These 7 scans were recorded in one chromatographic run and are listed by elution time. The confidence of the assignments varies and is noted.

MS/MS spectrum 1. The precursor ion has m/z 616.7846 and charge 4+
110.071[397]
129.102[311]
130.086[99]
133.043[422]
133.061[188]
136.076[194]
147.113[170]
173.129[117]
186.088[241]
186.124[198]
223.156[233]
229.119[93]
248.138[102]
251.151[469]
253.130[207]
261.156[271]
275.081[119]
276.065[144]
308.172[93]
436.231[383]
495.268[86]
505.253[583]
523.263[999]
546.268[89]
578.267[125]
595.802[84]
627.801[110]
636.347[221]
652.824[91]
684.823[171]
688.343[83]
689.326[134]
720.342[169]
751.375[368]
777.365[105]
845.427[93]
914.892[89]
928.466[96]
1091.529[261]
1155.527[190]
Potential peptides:
  HLGQSLDC[Carbamidomethyl]NANVYM[Oxidation]RPW[Oxidation]ENK [low]
  HLGQSLDC[Carbamidomethyl]NANVYM[Oxidation]RP[Oxidation]WENK [very low]
Assigned peaks (best match):
imm. H: 110.071
y1-18: 129.102
y1-17: 130.086
imm. C(cam): 133.043
imm. Y: 136.076
y1: 147.113
int GQ: 186.088
a2: 223.156
int LD: 229.119
b2: 251.151
b5-18^2+: 253.130
y2: 261.156
int C[Carbamidomethyl]N: 275.081
int DC[Carbamidomethyl]: 276.065
b3: 308.172
b4: 436.231
a5: 495.268
b5-18: 505.253
b5: 523.263
y8-64^2+: 546.268
y8^2+: 578.267
y9-64^2+: 595.802
y9^2+: 627.801
b6: 636.347
y10-64^2+: 652.824
y10^2+: 684.823
y11-64^2+: 688.343
y5: 689.326
y11^2+: 720.342
b7: 751.375
y12^2+: 777.365
y6: 845.427
y14^2+: 914.892
y7-64: 928.466
y8-64: 1091.529
y8: 1155.527

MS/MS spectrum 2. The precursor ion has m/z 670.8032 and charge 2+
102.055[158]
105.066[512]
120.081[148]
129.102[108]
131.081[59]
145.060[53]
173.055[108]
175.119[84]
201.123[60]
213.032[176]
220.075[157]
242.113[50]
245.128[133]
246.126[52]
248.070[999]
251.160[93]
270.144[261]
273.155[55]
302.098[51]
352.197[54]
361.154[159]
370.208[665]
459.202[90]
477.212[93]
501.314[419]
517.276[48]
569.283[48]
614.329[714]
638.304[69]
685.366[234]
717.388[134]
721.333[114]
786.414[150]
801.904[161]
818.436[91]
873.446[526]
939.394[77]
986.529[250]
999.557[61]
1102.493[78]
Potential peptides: no peptide assigned

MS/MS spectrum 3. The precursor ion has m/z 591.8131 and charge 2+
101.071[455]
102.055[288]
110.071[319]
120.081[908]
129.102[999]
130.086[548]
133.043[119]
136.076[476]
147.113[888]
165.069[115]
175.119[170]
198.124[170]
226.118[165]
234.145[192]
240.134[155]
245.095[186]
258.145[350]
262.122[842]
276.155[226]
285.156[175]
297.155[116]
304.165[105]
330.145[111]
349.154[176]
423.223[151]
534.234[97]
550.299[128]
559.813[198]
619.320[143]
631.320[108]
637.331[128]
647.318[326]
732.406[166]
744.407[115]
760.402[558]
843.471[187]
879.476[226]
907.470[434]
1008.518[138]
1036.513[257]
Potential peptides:
  M[Dioxidation]RDVILFEK [high]
Mods: dioxidation on M1; Cleavages seen: 5 of 8; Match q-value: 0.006; Protein match: Plasminogen (Plg, P20918); Protein positions: 88-96; Order not shown by the fragments: M1-V4
Assigned peaks:
imm. E: 102.055
imm. F: 120.081
y1-18: 129.102
y1-17: 130.086
y1: 147.113
y2-18: 258.145
y2: 276.155
y3: 423.223
b4: 534.234
a5: 619.320
b5: 647.318
a6: 732.406
b6: 760.402
a7: 879.476
b7: 907.470
a8: 1008.518
b8: 1036.513

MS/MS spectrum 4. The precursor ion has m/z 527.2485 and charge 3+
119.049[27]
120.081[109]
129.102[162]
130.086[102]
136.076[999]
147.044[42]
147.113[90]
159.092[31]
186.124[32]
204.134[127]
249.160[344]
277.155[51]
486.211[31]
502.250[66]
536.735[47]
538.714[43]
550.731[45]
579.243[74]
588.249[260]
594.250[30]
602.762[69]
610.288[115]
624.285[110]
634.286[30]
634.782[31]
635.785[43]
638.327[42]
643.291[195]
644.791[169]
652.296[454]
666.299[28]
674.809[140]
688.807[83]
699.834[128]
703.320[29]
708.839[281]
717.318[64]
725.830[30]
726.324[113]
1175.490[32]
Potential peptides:
  YIVNVYQISEEGK, carrying a calcium ion in place of two protons (+37.947 Da) at an undetermined site [low]
Assigned peaks:
y1-18: 129.102
y1-17: 130.086
imm. Y: 136.076
y1: 147.113
y2-18: 186.124
y2: 204.134
a2: 249.160
b2: 277.155
y9-18^2+: 536.735
y10-17^2+: 594.250
y10^2+: 602.762
y11-18^2+: 643.291
y11^2+: 652.296
y12-18^2+: 699.834
y12^2+: 708.839

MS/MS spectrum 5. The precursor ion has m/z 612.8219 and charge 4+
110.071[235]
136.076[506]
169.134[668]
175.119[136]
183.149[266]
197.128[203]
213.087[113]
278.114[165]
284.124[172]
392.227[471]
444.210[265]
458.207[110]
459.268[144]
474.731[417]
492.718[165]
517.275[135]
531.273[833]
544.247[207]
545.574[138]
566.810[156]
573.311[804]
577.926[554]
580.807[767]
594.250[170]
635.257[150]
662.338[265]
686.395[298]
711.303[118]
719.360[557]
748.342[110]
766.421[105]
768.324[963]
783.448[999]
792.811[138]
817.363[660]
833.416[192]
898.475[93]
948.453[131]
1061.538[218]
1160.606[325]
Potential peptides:
  [Delta:H(2)C(2)]-EGAIHREELVYNLDPLNNLGR [moderate]
Assigned peaks:
imm. H: 110.071
imm. Y: 136.076
y1: 175.119
b2: 213.087
int YN: 278.114
b3: 284.124
y7^2+: 392.227
y4: 459.268
b8^2+: 474.731
b9^2+: 531.273
y5: 573.311
b10^2+: 580.807
b11^2+: 662.338
y6: 686.395
b12^2+: 719.360
y7-17: 766.421
y7: 783.448
b14^2+: 833.416
y8: 898.475
b8: 948.453
b9: 1061.538
b10: 1160.606

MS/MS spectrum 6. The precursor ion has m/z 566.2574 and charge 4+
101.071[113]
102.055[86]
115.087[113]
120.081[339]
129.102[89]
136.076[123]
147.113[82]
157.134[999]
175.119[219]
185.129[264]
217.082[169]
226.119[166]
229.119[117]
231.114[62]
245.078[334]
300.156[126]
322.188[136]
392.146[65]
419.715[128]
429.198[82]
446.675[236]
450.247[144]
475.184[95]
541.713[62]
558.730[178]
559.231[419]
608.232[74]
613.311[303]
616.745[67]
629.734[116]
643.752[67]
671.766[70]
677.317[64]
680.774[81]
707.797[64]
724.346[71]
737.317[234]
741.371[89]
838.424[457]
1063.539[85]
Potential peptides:
  ALDEFTIIQDPQPQYQFR plus an iron(III) ion in place of three protons (+52.911 Da), site not determined [high]
Assigned peaks:
imm. Q: 101.071
imm. E: 102.055
imm. F: 120.081
imm. Y: 136.076
a2: 157.134
y1: 175.119
b2: 185.129
int DE-28: 217.082
int PQ: 226.119
int LD: 229.119
int DE: 245.078
b3: 300.156
y2: 322.188
int DEF: 392.146
y6^2+: 419.715
b4: 429.198
y3: 450.247
y4: 613.311
b6: 677.317
y5-17: 724.346
y5: 741.371
y6: 838.424
y8: 1063.539

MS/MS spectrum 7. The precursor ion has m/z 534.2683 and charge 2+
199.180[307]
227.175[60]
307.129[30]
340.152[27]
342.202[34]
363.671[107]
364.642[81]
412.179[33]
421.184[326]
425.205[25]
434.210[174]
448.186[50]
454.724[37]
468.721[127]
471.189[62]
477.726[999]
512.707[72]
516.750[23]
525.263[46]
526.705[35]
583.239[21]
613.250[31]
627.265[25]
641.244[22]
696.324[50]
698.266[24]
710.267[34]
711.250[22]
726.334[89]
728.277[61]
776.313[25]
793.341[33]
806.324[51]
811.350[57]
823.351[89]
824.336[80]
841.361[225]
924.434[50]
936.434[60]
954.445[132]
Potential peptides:
  LLDVAELGSL with a calcium ion in place of two protons (+37.947 Da) (unlocalised) [high]
Protein match: Leucine-rich HEV glycoprotein (Lrg1, Q91XL1); Protein positions: 333-342
Assigned peaks:
a2: 199.180
b2: 227.175
b3: 342.202
parent-18^2+: 525.263
y6: 627.265
y7: 726.334
y8-18: 823.351
y8: 841.361
b9: 936.434
y9: 954.445

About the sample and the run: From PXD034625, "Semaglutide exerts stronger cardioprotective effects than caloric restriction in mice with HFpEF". The sample material stems from Mus musculus. Proteins from plasma digested with trypsin, peptides fractionated offline (Dionex Ultimate 3000), separated by Easy-nLC 1200 and measured on Orbitrap Exploris 480 or Q Exactive HF; DDA library runs, DIA for samples. Sample details: material: blood plasma. Cleaved with trypsin. MS2 fragmentation method: HCD.